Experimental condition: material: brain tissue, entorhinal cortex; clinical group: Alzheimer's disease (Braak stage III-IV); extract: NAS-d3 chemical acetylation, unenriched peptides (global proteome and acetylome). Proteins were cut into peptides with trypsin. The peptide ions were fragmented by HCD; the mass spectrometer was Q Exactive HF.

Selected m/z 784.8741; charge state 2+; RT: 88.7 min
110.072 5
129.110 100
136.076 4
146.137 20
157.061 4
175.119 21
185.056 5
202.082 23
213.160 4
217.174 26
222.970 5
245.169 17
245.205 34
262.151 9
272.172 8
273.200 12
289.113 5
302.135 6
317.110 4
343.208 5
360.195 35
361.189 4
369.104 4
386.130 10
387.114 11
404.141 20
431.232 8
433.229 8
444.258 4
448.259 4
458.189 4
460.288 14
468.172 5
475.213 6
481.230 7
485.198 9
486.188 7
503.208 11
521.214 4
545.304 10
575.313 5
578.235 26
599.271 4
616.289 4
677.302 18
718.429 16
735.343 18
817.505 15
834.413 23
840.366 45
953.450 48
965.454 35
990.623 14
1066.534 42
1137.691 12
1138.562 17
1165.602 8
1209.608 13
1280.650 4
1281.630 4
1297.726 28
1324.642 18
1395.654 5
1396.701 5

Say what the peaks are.
175.12 -> y1 | 521.21 -> y4 | 578.24 -> y5 | 677.30 -> y6 | 840.37 -> y7 | 953.45 -> y8 | 1066.53 -> y9 | 1165.60 -> y10 | 202.08 -> b2 | 289.11 -> b3 | 404.14 -> b4 | 503.21 -> b5 | 616.29 -> b6 | 185.06 -> b2-NH3 | 386.13 -> b4-H2O | 387.11 -> b4-NH3 | 485.20 -> b5-H2O | 599.27 -> b6-NH3 | 475.21 -> a5 | 302.14 -> int(SDV) | 317.11 -> int(NSD) | 136.08 -> immonium Y

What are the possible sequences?
SNSDVIIYVGC[Carbamidomethyl]GER
Conf.: 99%

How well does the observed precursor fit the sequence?
The expected m/z is 784.8723, making the error +2.3 ppm.

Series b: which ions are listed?
b2, b3, b4, b5 and b6.

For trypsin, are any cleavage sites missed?
No.